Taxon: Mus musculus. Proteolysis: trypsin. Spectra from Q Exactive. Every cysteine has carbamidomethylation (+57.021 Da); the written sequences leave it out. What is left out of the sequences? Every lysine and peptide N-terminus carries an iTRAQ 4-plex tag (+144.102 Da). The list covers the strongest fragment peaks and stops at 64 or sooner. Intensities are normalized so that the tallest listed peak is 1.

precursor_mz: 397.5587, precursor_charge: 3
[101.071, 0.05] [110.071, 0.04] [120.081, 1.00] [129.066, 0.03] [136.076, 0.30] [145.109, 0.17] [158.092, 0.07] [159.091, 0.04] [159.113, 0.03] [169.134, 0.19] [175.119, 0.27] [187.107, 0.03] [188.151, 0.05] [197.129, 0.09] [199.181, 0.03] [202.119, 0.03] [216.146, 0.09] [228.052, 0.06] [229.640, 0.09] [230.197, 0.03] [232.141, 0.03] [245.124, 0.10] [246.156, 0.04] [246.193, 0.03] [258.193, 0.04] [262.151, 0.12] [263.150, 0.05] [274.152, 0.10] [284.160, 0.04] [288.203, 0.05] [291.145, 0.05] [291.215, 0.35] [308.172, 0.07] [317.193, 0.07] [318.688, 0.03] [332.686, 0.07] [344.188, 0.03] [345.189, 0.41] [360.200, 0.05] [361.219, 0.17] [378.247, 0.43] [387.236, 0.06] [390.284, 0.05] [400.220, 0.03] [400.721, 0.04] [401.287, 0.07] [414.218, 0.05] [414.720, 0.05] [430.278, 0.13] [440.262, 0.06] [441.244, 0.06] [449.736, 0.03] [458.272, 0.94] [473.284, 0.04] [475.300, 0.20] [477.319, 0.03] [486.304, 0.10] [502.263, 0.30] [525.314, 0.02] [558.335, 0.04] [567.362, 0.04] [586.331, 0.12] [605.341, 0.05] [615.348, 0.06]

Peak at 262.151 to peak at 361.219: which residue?
Gap of 99.068 observed, consistent with residue mass 99.068 for valine (V).

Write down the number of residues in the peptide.
Peptide length = 9 residues.

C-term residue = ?
Arginine, i.e. R.

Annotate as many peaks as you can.
* 101.071 = imm Q
* 120.081 = imm F
* 145.109 = intact tag
* 158.092 = y1-NH3+
* 159.113 = VS-CO internal
* 169.134 = PV-CO internal
* 175.119 = y1+
* 187.107 = VS internal
* 188.151 = a1+
* 197.129 = PV internal
* 216.146 = b1+
* 229.640 = y4++
* 245.124 = y2-NH3+
* 262.151 = y2+
* 284.160 = PVS internal
* 317.193 = a2+
* 345.189 = b2+
* 361.219 = y3+
* 430.278 = a3+
* 440.262 = b3-H2O+
* 441.244 = y4-NH3+
* 458.272 = b3+
* 558.335 = a4+
* 586.331 = b4+
* 605.341 = y5+

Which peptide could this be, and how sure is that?
AELQFPVSR
Match probability: 99%
Runners-up: none close

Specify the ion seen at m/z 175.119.
The peak at m/z 175.119 is assigned to y1+, which represents the last residue (R), charge 1+.